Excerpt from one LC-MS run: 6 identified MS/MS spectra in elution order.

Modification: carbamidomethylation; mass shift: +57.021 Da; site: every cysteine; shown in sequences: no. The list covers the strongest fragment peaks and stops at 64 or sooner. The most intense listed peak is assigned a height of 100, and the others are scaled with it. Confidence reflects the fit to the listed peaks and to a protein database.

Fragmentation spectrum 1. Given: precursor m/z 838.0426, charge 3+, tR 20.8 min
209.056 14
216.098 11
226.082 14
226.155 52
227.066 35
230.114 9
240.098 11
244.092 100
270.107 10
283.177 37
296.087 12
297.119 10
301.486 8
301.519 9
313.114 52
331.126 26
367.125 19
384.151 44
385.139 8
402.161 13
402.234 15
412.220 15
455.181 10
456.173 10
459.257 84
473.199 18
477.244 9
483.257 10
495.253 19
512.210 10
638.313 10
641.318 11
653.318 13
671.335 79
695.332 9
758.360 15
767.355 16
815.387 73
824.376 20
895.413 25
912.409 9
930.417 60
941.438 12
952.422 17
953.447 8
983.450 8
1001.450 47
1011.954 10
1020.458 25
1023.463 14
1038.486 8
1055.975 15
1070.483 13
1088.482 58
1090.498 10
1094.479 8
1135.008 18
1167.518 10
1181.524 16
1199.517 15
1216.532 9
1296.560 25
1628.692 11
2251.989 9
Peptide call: DQSAAGPKEGPEEQSADGSPDGPKGT
ID confidence: confident
Modified residues: none
Calculated mass: 2511.0997 Da
Bonds covered: 17 of 25
Precursor neutral mass: 2511.106 Da
Residues the ladder does not order: D1-Q2, G6-E9, P20-D21, P23-T26
Marked peaks: 244.092 b2 | 459.257 y5 | 671.335 y7 | 815.387 y9 | 930.417 y10 | 1088.482 y12 | 226.155 int. PK | 313.114 b3-H2O | 1001.450 y11 | 384.151 b4-H2O | 283.177 int. GPK | 227.066 b2-NH3 | 331.126 b3 | 1296.560 b13 | 1020.458 y21++ | 495.253 int. PDGPK | 473.199 b5 | 1135.008 y24++ | 412.220 int. GPKE | 1055.975 y22++ | 758.360 y8 | 402.234 y4 | 1199.517 y13-NH3 | 226.082 b2-H2O | 1070.483 y12-H2O | 402.161 b4 | 653.318 y7-H2O | 941.438 b10 | 1628.692 y17 | 216.098 a2 | 1011.954 y21-NH3++ | 638.313 int. PKEGPE | 455.181 b5-H2O | 1167.518 b12 | 456.173 b5-NH3 | 270.107 int. PDG | 512.210 b6-H2O | 2251.989 y24-NH3 | 230.114 int. SAA | 1216.532 y13 | 912.409 y10-H2O | 385.139 b4-NH3 | 983.450 y11-H2O | 1038.486 b11

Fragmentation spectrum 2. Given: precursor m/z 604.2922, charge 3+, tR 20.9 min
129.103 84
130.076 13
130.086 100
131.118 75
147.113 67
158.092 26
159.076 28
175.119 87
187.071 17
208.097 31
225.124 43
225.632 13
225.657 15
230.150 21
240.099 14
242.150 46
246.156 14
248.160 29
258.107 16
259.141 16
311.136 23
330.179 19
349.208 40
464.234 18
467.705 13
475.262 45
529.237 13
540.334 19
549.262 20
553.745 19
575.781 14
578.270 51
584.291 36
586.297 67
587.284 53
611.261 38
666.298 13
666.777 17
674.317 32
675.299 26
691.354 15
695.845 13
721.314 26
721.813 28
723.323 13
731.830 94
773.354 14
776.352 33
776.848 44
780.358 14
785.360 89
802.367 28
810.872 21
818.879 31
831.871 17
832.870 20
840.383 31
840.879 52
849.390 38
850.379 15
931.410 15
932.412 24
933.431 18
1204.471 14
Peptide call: LQSAEDRERFDDTTK
ID confidence: confident
Modified residues: none
Calculated mass: 1809.8493 Da
Bonds covered: 7 of 14
Protein's organism: Streptomyces peucetius
Precursor neutral mass: 1809.855 Da
Residues the ladder does not order: S3-D6, R7-D11
Marked peaks: 130.086 y1-NH3 | 731.830 b12++ | 785.360 y13++ | 129.103 y1-H2O | 147.113 y1 | 840.879 y14-NH3++ | 242.150 b2 | 776.848 y13-NH3++ | 225.124 b2-NH3 | 349.208 y3 | 849.390 y14++ | 584.291 y9++ | 776.352 y13-H2O++ | 674.317 b11++ | 840.383 y14-H2O++ | 248.160 y2 | 159.076 int. SA | 230.150 y2-H2O | 464.234 y4 | 773.354 b13-H2O++ | 575.781 y9-NH3++ | 723.323 b12-NH3++

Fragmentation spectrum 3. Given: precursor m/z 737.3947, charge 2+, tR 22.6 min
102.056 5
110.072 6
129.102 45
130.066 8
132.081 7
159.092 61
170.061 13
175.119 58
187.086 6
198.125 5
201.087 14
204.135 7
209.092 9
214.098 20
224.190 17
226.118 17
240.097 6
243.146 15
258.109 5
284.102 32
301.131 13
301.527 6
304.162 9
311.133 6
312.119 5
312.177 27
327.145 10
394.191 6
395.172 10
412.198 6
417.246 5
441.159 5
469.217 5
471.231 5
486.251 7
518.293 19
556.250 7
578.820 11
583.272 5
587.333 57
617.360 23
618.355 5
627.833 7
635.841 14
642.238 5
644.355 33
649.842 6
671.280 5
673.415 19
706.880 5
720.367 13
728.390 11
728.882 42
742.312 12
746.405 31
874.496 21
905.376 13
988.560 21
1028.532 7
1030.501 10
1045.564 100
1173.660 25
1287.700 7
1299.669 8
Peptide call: WNKGNKEVTLER
ID confidence: confident
Modified residues: none
Calculated mass: 1472.7736 Da
Bonds covered: 11 of 11
Protein's organism: Streptomyces peucetius
Precursor neutral mass: 1472.775 Da
Residues the ladder does not order: none
Marked peaks: 1045.564 y9 | 159.092 immonium W | 175.119 y1 | 587.333 y10++ | 728.882 parent-NH3++ | 644.355 y11++ | 284.102 b2-NH3 | 746.405 y6 | 1173.660 y10 | 617.360 y5 | 874.496 y7 | 518.293 y4 | 243.146 int. NK | 635.841 y11-NH3++ | 301.131 b2 | 728.390 b6 | 578.820 y10-NH3++ | 304.162 y2 | 1299.669 b11 | 1287.700 y11 | 486.251 b4 | 1028.532 y9-NH3 | 412.198 b3-NH3 | 102.056 immonium E | 417.246 y3 | 469.217 b4-NH3

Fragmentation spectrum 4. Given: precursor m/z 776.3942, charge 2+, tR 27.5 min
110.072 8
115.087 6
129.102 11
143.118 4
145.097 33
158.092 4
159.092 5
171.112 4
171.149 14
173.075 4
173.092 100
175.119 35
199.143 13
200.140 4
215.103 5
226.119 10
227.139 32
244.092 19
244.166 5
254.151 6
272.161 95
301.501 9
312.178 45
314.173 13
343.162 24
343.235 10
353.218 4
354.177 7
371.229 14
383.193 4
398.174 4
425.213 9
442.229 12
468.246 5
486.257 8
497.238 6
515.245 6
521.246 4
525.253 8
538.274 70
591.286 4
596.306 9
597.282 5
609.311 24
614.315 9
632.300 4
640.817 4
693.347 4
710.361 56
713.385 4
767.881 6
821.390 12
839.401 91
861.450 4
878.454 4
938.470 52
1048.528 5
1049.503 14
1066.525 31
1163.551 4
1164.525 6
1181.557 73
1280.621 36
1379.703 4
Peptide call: TAVVDQVETAPEHR
ID confidence: confident
Modified residues: none
Calculated mass: 1550.7689 Da
Bonds covered: 11 of 13
Protein's organism: Streptomyces peucetius
Precursor neutral mass: 1550.774 Da
Residues the ladder does not order: T1-A2, P11-E12
Marked peaks: 173.092 b2 | 272.161 b3 | 839.401 y7 | 1181.557 y10 | 538.274 y4 | 710.361 y6 | 938.470 y8 | 312.178 y2 | 1280.621 y11 | 175.119 y1 | 145.097 a2 | 1066.525 y9 | 343.162 int. VDQ | 609.311 y5 | 244.092 int. DQ | 171.149 int. VV-CO | 1049.503 y9-NH3 | 371.229 b4 | 199.143 int. VV | 314.173 int. VVD | 821.390 y7-H2O | 442.229 int. VVDQ | 343.235 a4 | 596.306 b6-H2O | 614.315 b6 | 486.257 b5 | 525.253 y9-NH3++ | 110.072 immonium H | 1164.525 y10-NH3 | 254.151 b3-H2O | 767.881 parent-NH3++ | 1048.528 y9-H2O | 215.103 int. VD | 244.166 a3 | 468.246 b5-H2O | 713.385 b7 | 521.246 y4-NH3 | 1379.703 y12 | 1163.551 y10-H2O | 158.092 y1-NH3 | 171.112 int. AV | 632.300 y11-NH3++ | 591.286 y10++ | 640.817 y11++ | 143.118 int. AV-CO | 353.218 b4-H2O

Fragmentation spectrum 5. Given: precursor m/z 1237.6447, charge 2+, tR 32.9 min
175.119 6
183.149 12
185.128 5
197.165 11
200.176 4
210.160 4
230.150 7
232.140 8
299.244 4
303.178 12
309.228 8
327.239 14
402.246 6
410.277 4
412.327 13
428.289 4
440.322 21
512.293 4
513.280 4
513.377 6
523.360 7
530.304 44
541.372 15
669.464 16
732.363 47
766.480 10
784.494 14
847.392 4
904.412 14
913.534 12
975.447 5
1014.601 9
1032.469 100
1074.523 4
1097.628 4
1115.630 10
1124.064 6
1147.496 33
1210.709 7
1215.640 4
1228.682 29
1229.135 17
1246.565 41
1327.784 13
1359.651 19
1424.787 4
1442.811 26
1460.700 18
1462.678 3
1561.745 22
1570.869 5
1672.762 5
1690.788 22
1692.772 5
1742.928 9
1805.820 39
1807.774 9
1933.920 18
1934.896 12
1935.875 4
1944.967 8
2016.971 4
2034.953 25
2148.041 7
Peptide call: KVVITKDETTIVDGAGDSDQVAGR
ID confidence: confident
Modified residues: none
Calculated mass: 2473.2660 Da
Bonds covered: 21 of 23
Precursor neutral mass: 2473.275 Da
Residues the ladder does not order: K1-V2, S18-D19
Marked peaks: 1032.469 y11 | 732.363 y7 | 530.304 y5 | 1246.565 y13 | 1805.820 y18 | 1147.496 y12 | 1442.811 b13 | 2034.953 y20 | 1561.745 y16 | 1690.788 y17 | 440.322 b4 | 1359.651 y14 | 1933.920 y19 | 1460.700 y15 | 1229.135 parent-NH3++ | 669.464 b6 | 541.372 b5 | 784.494 b7 | 904.412 y9 | 327.239 b3 | 1327.784 b12 | 412.327 a4 | 303.178 y3 | 913.534 b8 | 766.480 b7-H2O | 1115.630 b10 | 1742.928 b17 | 1944.967 b19 | 309.228 b3-H2O | 232.140 y2 | 1210.709 b11-H2O | 2148.041 y21 | 523.360 b5-H2O | 230.150 int. TK | 513.377 a5 | 402.246 y4 | 175.119 y1 | 1124.064 y22++ | 1570.869 b15 | 975.447 y10 | 513.280 y5-NH3 | 1424.787 b13-H2O | 1074.523 y21++ | 200.176 a2 | 299.244 a3 | 210.160 b2-H2O | 847.392 y8 | 1097.628 b10-H2O

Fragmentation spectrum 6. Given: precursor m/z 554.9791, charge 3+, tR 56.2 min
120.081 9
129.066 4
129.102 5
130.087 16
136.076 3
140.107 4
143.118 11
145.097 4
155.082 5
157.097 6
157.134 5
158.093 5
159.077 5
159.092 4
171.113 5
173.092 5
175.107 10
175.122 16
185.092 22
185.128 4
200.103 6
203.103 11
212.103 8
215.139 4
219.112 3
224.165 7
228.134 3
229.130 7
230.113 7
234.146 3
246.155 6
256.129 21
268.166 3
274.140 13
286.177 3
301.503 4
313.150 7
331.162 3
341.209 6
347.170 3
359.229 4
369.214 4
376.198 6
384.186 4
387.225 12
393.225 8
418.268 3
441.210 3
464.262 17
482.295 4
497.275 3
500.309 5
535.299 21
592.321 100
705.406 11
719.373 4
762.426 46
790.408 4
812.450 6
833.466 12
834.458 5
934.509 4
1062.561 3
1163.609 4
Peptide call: TTALITGATAGIGAAFAR
ID confidence: confident
Modified residues: none
Calculated mass: 1661.9101 Da
Bonds covered: 15 of 17
Protein's organism: Streptomyces peucetius
Precursor neutral mass: 1661.915 Da
Residues the ladder does not order: G7-A8
Marked peaks: 592.321 y6 | 762.426 y8 | 185.092 b2-H2O | 256.129 b3-H2O | 535.299 y5 | 464.262 y4 | 175.122 y1 | 274.140 b3 | 387.225 b4 | 833.466 y9 | 143.118 int. GI-CO | 705.406 y7 | 203.103 b2 | 175.107 a2 | 120.081 immonium F | 393.225 y3 | 212.103 int. TGA-H2O | 229.130 y2-NH3 | 230.113 int. TGA | 200.103 int. GAA | 812.450 b9-H2O | 376.198 y3-NH3 | 246.155 y2 | 500.309 b5 | 157.134 int. AL-CO | 171.113 int. GI | 173.092 int. TA | 159.077 int. TG | 155.082 int. TA-H2O | 158.093 y1-NH3 | 369.214 b4-H2O | 215.139 int. IT | 185.128 int. AL | 482.295 b5-H2O | 934.509 y10 | 1163.609 y13 | 359.229 a4 | 129.066 int. GA | 145.097 int. TA-CO | 219.112 int. AF | 1062.561 y12 | 347.170 int. GAAF | 228.134 int. GIG | 286.177 int. TAL | 268.166 int. TAL-H2O | 331.162 int. TGAT

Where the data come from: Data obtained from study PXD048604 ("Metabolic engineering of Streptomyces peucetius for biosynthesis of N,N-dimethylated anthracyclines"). This one is from Streptomyces peucetius subsp. caesius. Protein cleavage by trypsin. The fragmentation method was HCD, and the measurements were made on Q Exactive HF.